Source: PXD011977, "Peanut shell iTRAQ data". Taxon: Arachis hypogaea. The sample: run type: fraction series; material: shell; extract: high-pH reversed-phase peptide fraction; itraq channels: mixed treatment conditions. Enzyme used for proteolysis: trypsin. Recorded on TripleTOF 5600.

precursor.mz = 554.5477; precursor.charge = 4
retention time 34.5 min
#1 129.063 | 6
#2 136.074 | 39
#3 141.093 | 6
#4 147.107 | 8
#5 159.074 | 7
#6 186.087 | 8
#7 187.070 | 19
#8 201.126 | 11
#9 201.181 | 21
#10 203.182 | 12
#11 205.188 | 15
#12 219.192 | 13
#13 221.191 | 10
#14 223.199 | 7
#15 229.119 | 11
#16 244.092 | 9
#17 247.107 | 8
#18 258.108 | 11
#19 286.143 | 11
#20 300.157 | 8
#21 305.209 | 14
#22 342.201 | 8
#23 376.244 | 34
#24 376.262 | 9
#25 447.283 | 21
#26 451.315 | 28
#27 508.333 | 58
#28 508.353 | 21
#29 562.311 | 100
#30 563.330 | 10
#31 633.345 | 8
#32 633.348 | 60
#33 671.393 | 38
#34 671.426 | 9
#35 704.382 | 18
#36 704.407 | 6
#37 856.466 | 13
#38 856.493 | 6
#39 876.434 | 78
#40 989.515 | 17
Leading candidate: [iTRAQ8plex]-AADAAGDLLDAAGQYGK[iTRAQ8plex] - 0.99
Mods: an iTRAQ 8-plex tag on the N-terminus and an iTRAQ 8-plex tag on K17; Chemical formula: C82[13C]14H155N25[15N]2O32; Precursor error: -5.6 ppm; Share of listed intensity explained: 74%; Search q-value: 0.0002; Measured neutral mass: 2214.162 Da
Ion assignments: 129.063 (internal AG); 136.074 (imm. Y); 159.074 (internal AD-CO); 186.087 (internal GQ); 187.070 (internal AD); 229.119 (internal DL); 244.092 (internal AGD); 258.108 (internal ADA); 305.209 (intact tag); 342.201 (internal DLL); 376.244 (b1); 447.283 (b2); 451.315 (y1); 508.333 (y2); 562.311 (b3); 633.348 (b4); 671.393 (y3); 704.382 (b5); 856.493 (y5); 876.434 (b7); 989.515 (b8)